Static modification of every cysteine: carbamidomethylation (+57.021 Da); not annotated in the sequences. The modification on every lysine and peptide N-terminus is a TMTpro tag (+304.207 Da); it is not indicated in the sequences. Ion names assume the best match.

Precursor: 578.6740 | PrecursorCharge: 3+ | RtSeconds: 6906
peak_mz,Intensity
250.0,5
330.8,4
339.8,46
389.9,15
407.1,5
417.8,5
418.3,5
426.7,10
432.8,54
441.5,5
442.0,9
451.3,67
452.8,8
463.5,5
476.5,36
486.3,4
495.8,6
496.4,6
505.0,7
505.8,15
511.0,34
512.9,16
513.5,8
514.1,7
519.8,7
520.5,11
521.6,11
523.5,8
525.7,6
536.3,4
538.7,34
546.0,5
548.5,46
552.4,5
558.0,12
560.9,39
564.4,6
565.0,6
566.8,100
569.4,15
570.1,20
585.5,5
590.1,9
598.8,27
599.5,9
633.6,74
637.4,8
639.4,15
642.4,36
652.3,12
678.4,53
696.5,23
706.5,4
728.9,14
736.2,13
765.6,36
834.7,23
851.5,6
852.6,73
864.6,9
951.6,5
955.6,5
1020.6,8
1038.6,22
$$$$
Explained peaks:
451.3 y(1) +K
538.7 y(2) +S
639.4 y(3) +T
696.5 y(4) +G
442.0 y(5)++ +W
418.3 b(1) +L
652.3 b(3) +SF
765.6 b(4) +L
852.6 b(5) +S
426.7 b(5)++
1038.6 b(6) +W
519.8 b(6)++
548.5 b(7)++ +G
598.8 b(8)++ +T
642.4 b(9)++ +S
864.6 y(5)-H2O
951.6 y(6)-H2O
834.7 b(5)-H2O
511.0 b(6)-H2O++
590.1 b(8)-H2O++
633.6 b(9)-H2O++
Suggested sequence: LSFLSWGTSK
Confidence: confident, 99%
Elemental formula: C69[13C]14H130N14[15N]4O21
Matched intensity: 48%
Backbone bonds with an ion: 8 of 9
Protein match: Rhophilin-2 (Rhpn2, Q8BWR8)
Protein positions: 638-647
Organism: Mus musculus

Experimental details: Sample source (organism): Mus musculus. Experimental condition: material: retina; mixed conditions: nine mouse strains at 4, 12 and 18 months, both sexes, plus pooled carrier channel. Digestion was done with trypsin. MS2 spectra: CID, acquired on Orbitrap Eclipse. MS2 resolution: low (0.5 m/z tolerance).